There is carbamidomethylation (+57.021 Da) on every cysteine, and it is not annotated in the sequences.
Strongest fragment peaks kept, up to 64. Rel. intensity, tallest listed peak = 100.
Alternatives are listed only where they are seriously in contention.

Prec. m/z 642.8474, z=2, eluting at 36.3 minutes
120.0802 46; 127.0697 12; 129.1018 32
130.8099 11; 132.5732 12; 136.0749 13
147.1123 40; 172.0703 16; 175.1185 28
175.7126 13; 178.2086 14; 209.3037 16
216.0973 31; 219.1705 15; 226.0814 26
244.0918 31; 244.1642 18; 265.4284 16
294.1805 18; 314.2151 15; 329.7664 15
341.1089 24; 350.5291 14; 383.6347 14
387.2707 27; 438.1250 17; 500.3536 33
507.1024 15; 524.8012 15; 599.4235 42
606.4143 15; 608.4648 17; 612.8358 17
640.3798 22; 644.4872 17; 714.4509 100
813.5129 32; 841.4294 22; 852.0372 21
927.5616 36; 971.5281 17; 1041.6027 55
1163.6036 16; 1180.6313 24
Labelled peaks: {"y6": 714.4509, "y9": 1041.6027, "y5": 599.4235, "y8": 927.5616, "y4": 500.3536, "y7": 813.5129, "a2": 216.0973, "b2": 244.0918, "y1": 175.1185, "y3": 387.2707, "b2-H2O": 226.0814, "b3-NH3": 341.1089}
Candidates, best first:
1) NENNVDVILVR [secure]
Modifications: none; Elemental formula: C54H93N17O19; Precursor mass error: -2.4 ppm; Matched intensity: 44%; Bonds covered: 8 of 10; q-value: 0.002; From protein: D-isomer specific 2-hydroxyacid dehydrogenase, NAD-binding (Fjoh_2461, A5FH27); Residues: 39-49; Protein's organism: Flavobacterium johnsoniae

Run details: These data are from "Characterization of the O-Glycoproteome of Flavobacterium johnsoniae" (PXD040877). Origin (species): Flavobacterium johnsoniae UW101. Proteolysis: trypsin. Spectra were acquired on Orbitrap Fusion Lumos.